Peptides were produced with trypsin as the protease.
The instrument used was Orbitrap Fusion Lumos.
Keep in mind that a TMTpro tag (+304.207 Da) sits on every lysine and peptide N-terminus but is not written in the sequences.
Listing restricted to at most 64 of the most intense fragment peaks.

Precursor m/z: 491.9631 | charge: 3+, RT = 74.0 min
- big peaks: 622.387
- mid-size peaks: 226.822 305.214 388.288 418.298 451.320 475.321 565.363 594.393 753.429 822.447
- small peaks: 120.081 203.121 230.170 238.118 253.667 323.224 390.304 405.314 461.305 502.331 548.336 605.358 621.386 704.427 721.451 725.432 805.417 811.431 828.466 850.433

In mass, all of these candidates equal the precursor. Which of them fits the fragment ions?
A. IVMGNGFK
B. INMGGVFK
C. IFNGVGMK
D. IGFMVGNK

D = IGFMVGNK.

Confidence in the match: confident
Matched peaks: b3 = 622.387, b4 = 753.429, b2 = 475.321, a3 = 594.393, y1 = 451.320, intact tag = 305.214, b1 = 418.298, y2 = 565.363, y3-NH3 = 605.358, a4 = 725.432, imm F = 120.081, y4 = 721.451, a1 = 390.304, y2-NH3 = 548.336, y4-NH3 = 704.427